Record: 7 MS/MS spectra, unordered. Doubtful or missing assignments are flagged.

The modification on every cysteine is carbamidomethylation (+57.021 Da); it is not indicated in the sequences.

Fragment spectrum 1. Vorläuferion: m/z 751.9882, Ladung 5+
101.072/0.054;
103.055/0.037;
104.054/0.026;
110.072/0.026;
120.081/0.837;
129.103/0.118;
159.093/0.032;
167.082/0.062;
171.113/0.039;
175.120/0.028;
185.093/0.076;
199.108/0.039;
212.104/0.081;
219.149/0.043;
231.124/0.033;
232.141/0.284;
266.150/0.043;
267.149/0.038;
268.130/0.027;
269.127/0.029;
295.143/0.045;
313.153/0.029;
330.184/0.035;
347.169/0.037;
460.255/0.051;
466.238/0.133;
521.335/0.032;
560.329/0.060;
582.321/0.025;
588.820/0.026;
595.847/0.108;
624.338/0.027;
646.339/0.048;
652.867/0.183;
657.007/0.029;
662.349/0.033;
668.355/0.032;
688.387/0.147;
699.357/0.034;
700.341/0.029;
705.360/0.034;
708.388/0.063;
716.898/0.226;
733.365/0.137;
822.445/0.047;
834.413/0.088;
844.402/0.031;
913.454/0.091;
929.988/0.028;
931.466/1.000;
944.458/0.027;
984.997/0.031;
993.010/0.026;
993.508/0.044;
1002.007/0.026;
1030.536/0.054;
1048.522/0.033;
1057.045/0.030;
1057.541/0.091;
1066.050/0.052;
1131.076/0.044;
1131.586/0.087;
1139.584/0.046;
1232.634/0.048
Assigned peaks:
m/z 175.120: y1 +R
m/z 232.141: y2 +G
m/z 347.169: y3 +D
m/z 460.255: y4 +L
m/z 646.339: y5 +W
m/z 733.365: y6 +S
m/z 834.413: y7 +T
m/z 931.466: y8 +P
m/z 466.238: y8++
m/z 1030.536: y9 +V
m/z 1131.586: y10 +T
m/z 1232.634: y11 +T
m/z 521.335: b4
m/z 560.329: b10++
m/z 595.847: b11++ +A
m/z 652.867: b12++ +N
m/z 688.387: b13++ +A
m/z 716.898: b14++ +G
m/z 822.445: b16++ +PN
m/z 582.321: b17+++ +T
m/z 929.988: b18++ +N
m/z 668.355: b20+++ +GS
m/z 1066.050: b21++ +Q
m/z 1139.584: b22++ +F
m/z 913.454: y8-H2O
m/z 1048.522: y19-NH3++
m/z 708.388: b14-NH3++
m/z 993.010: b20-H2O++
m/z 993.508: b20-NH3++
m/z 1057.045: b21-H2O++
m/z 1057.541: b21-NH3++
m/z 1131.076: b22-NH3++
m/z 171.113: int(GL)
m/z 199.108: int(PT)
m/z 212.104: int(PN)
m/z 267.149: int(FF-CO)
m/z 269.127: int(GPN)
m/z 295.143: int(FF)
m/z 313.153: int(PNT)
m/z 101.072: immonium Q
m/z 104.054: immonium M
m/z 110.072: immonium H
m/z 120.081: immonium F
m/z 159.093: immonium W
Peptide call: KHVRPGLLSMANAGPNTNGSQFFVTTVPTSWLDGR
ID confidence: firm

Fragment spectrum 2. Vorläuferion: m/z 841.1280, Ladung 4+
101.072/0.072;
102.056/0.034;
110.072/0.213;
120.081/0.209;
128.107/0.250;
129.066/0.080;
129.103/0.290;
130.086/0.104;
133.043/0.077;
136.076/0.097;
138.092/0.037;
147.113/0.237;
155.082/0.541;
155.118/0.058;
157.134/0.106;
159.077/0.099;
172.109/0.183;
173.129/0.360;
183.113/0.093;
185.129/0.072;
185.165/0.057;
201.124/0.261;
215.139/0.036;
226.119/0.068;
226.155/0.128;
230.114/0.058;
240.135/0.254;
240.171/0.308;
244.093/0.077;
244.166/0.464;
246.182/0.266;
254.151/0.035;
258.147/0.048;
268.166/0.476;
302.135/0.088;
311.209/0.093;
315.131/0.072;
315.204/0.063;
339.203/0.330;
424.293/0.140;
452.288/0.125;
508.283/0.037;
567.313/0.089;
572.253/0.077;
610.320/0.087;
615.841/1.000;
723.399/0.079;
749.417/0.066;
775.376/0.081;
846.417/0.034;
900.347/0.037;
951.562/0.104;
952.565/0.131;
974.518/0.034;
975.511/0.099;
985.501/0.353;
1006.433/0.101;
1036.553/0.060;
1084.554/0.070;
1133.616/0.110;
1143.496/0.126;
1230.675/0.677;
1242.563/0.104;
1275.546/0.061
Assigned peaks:
m/z 147.113: y1 +K
m/z 244.166: y2 +P
m/z 315.204: y3 +A
m/z 775.376: y7
m/z 846.417: y8 +A
m/z 1006.433: y9 +C
m/z 1143.496: y10 +H
m/z 572.253: y10++
m/z 1242.563: y11 +V
m/z 201.124: b2 +VT
m/z 258.147: b3 +G
m/z 129.103: y1-H2O
m/z 130.086: y1-NH3
m/z 226.155: y2-H2O
m/z 183.113: b2-H2O
m/z 240.135: b3-H2O
m/z 173.129: a2
m/z 230.114: int(TGA)
m/z 244.093: int(GAD)
m/z 315.131: int(AGAD)
m/z 101.072: immonium Q
m/z 102.056: immonium E
m/z 110.072: immonium H
m/z 120.081: immonium F
m/z 133.043: immonium C(cam)
Peptide call: VTGAGADNKEDCVEEFFHLVHCATQCAAPK
ID confidence: good

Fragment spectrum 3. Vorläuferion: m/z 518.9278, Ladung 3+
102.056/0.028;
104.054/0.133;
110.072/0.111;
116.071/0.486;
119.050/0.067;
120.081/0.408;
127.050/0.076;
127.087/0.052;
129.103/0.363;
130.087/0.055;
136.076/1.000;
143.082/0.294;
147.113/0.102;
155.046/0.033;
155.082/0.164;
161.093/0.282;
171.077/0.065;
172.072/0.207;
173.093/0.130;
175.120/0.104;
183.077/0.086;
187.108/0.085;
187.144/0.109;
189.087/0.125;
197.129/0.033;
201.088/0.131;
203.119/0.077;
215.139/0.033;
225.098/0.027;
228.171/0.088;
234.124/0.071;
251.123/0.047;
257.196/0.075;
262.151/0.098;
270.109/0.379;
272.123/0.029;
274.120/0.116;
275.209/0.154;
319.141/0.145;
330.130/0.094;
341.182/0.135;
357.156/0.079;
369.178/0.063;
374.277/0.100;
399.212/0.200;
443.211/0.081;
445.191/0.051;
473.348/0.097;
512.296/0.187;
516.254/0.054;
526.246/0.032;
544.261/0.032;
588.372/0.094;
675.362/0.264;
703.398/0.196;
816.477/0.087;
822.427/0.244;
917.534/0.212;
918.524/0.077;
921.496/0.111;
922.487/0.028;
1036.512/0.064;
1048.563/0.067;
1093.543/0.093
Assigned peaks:
m/z 147.113: y1 +K
m/z 275.209: y2 +K
m/z 374.277: y3 +V
m/z 473.348: y4 +V
m/z 588.372: y5 +D
m/z 703.398: y6 +D
m/z 816.477: y7 +L
m/z 917.534: y8 +T
m/z 1048.563: y9 +M
m/z 189.087: b2 +ST
m/z 129.103: y1-H2O
m/z 130.087: y1-NH3
m/z 257.196: y2-H2O
m/z 171.077: b2-H2O
m/z 161.093: a2
m/z 319.141: int(GNF)
m/z 330.130: int(DDV)
m/z 443.211: int(LDDV)
m/z 445.191: int(TLDD)
m/z 104.054: immonium M
m/z 120.081: immonium F
Peptide call: STGNFMTLDDVVKK
ID confidence: good

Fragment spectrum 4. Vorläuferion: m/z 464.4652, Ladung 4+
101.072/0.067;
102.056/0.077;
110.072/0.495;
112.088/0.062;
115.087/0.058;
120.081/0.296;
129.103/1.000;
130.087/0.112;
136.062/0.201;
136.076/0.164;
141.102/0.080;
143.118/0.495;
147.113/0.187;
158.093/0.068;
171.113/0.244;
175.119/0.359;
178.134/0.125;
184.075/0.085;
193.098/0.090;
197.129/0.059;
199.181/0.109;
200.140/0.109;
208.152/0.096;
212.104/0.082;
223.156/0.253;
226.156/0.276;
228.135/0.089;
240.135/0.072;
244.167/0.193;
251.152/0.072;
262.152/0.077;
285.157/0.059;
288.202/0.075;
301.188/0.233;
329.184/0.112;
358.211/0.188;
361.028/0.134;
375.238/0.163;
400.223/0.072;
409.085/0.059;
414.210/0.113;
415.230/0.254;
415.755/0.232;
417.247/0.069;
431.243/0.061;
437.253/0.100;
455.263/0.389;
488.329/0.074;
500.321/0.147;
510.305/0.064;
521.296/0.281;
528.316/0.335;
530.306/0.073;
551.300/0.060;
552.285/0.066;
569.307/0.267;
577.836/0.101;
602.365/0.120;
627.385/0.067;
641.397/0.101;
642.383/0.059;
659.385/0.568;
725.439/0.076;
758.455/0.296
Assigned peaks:
m/z 175.119: y1 +R
m/z 262.152: y2 +S
m/z 375.238: y3 +I
m/z 200.140: b2 +KA
m/z 358.211: b4 +SA
m/z 455.263: b5 +P
m/z 228.135: b5++
m/z 158.093: y1-NH3
m/z 437.253: b5-H2O
m/z 112.088: immonium R-NH3
Peptide call: KASAPS[Phospho]SNGDAATGANISR
ID confidence: speculative
Other contenders: KASAPSS[Phospho]NGDAATGANISR [speculative]; KASAPSSNGDAAT[Phospho]GANISR [speculative]
Localization is not certain.

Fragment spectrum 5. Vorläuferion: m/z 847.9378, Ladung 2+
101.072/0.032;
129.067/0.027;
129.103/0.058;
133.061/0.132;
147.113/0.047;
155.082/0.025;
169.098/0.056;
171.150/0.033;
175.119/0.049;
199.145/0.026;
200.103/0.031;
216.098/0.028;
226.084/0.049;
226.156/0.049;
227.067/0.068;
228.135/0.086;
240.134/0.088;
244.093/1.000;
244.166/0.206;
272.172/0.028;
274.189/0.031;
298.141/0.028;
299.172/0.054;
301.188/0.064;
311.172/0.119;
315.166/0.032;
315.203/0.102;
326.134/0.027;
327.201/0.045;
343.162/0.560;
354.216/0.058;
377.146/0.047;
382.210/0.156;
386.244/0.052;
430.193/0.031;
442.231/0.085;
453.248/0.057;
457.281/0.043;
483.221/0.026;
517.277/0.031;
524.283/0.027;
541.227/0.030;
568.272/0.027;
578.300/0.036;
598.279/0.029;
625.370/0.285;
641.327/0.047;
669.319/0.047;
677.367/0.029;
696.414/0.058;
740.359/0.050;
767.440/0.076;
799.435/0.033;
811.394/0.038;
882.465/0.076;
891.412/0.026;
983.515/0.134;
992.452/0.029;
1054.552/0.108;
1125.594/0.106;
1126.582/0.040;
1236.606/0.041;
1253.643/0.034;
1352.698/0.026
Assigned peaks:
m/z 147.113: y1 +K
m/z 244.166: y2 +P
m/z 315.203: y3 +A
m/z 386.244: y4 +A
m/z 457.281: y5 +A
m/z 625.370: y7 +PA
m/z 696.414: y8 +A
m/z 767.440: y9 +A
m/z 882.465: y10 +D
m/z 983.515: y11 +T
m/z 1054.552: y12 +A
m/z 1125.594: y13 +A
m/z 1253.643: y14 +Q
m/z 244.093: b2 +DQ
m/z 343.162: b3 +V
m/z 442.231: b4 +V
m/z 641.327: b6 +QA
m/z 129.103: y1-H2O
m/z 226.156: y2-H2O
m/z 1236.606: y14-NH3
m/z 226.084: b2-H2O
m/z 227.067: b2-NH3
m/z 326.134: b3-NH3
m/z 216.098: a2
m/z 315.166: a3
m/z 169.098: int(AP)
m/z 171.150: int(VV-CO)
m/z 199.145: int(VV)
m/z 200.103: int(QA)
m/z 228.135: int(QV)
m/z 240.134: int(AAP)
m/z 299.172: int(VQA)
m/z 311.172: int(AAPA)
m/z 327.201: int(QVV)
m/z 382.210: int(PAAAA)
m/z 101.072: immonium Q
Peptide call: DQVVQAATDAAPAAAAPK
ID confidence: firm

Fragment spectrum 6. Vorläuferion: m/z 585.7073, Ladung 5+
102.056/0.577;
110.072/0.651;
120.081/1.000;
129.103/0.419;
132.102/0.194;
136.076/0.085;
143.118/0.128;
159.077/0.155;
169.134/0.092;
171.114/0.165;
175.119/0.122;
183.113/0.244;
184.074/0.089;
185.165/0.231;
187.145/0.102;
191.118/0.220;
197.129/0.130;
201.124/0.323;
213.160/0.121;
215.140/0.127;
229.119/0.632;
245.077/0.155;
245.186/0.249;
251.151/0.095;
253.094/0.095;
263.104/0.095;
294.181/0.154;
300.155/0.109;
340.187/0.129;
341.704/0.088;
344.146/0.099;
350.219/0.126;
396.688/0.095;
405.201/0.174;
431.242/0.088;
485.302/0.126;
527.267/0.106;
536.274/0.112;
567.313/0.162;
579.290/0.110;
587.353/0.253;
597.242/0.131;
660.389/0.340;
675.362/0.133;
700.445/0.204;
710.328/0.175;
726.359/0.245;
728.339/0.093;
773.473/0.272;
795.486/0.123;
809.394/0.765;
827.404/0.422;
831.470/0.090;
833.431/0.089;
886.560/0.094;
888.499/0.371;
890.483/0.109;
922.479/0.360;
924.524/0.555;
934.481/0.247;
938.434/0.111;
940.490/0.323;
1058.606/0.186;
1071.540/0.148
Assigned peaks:
m/z 294.181: y2 +FK
m/z 431.242: y3 +H
m/z 675.362: y5 +PF
m/z 833.431: y7 +AS
m/z 934.481: y8 +T
m/z 1071.540: y9 +H
m/z 536.274: y9++
m/z 229.119: b2 +LD
m/z 300.155: b3 +A
m/z 129.103: y1-H2O
m/z 527.267: y9-H2O++
m/z 201.124: a2
m/z 344.146: int(DEV)
m/z 350.219: int(VLH)
m/z 102.056: immonium E
m/z 110.072: immonium H
m/z 120.081: immonium F
Peptide call: LDAFDEVVKEPGLEVVLHTASPFHFK
ID confidence: good

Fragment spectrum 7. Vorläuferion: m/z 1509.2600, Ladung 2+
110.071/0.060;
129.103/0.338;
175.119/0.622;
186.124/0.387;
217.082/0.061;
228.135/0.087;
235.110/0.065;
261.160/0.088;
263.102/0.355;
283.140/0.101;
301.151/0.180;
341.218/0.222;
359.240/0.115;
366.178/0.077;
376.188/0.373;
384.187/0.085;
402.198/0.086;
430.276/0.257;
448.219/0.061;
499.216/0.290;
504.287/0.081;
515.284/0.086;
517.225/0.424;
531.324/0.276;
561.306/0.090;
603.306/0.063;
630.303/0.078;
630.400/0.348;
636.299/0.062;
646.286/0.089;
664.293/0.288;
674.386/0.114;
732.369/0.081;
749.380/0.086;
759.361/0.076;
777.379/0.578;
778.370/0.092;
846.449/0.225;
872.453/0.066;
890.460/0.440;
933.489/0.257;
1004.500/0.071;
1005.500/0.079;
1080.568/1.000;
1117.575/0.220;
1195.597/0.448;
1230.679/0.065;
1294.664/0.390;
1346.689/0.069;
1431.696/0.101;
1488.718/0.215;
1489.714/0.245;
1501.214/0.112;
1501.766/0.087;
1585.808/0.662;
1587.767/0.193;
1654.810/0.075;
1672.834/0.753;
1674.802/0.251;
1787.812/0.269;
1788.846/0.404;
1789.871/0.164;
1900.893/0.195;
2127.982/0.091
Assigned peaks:
m/z 175.119: y1 +R
m/z 359.240: y3 +AL
m/z 430.276: y4 +A
m/z 531.324: y5 +T
m/z 630.400: y6 +V
m/z 933.489: y9 +SSE
m/z 1080.568: y10 +F
m/z 1195.597: y11 +D
m/z 1294.664: y12 +V
m/z 1585.808: y15 +PGH
m/z 1672.834: y16 +S
m/z 217.082: b2 +TD
m/z 402.198: b4 +GK
m/z 517.225: b5 +D
m/z 664.293: b6 +F
m/z 777.379: b7 +L
m/z 890.460: b8 +I
m/z 1004.500: b9 +N
m/z 1117.575: b10 +L
m/z 1230.679: b11 +I
m/z 1654.810: y16-H2O
m/z 384.187: b4-H2O
m/z 499.216: b5-H2O
m/z 646.286: b6-H2O
m/z 759.361: b7-H2O
m/z 872.453: b8-H2O
m/z 636.299: a6
m/z 749.380: a7
m/z 186.124: int(GK)
m/z 228.135: int(IN)
m/z 235.110: int(FS)
m/z 261.160: int(FL)
m/z 263.102: int(DF)
m/z 301.151: int(DGK)
m/z 341.218: int(LIN)
m/z 376.188: int(DFL)
m/z 448.219: int(GKDF)
m/z 110.071: immonium H
m/z 1005.500: b9 13C
Peptide call: TDGKDFLINLIDSPGHVDFSSEVTAALR
ID confidence: firm

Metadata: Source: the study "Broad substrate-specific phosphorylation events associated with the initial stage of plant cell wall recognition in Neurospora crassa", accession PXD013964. Species: Neurospora crassa. Proteolysis: trypsin. Instrument: Q Exactive.